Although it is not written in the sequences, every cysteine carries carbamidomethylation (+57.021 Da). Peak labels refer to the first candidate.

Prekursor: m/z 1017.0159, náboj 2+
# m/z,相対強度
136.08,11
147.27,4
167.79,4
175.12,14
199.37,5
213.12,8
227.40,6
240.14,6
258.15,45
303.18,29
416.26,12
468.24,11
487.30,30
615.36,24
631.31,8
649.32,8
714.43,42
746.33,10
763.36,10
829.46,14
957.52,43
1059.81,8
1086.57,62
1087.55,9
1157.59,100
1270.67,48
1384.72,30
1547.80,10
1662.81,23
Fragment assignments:
y1 +R: 175.12
y2 +Q: 303.18
y3 +L: 416.26
y4 +A: 487.30
y5 +Q: 615.36
y6 +V: 714.43
y7 +D: 829.46
y8 +Q: 957.52
y9 +E: 1086.57
y10 +A: 1157.59
y11 +L: 1270.67
y12 +N: 1384.72
y13 +Y: 1547.80
y14 +D: 1662.81
b3 +SGI: 258.15
b6 +IDY: 649.32
b7 +N: 763.36
b3-H2O: 240.14
b5-H2O: 468.24
b6-H2O: 631.31
b7-NH3: 746.33
immonium Y: 136.08
Call: SGIIDYNLAEQDVQALQR
Conf.: confident, 99%
Elemental formula: C87H141N25O31
Precursor mass error: -2.6 ppm
Backbone bonds with an ion: 15 of 17
From protein: Annexin A9 (ANXA9, O76027)
Species: Homo sapiens
Stretches of unproven order: S1-I3

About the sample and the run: Sample organism: Homo sapiens. Note that fragmentation was by HCD.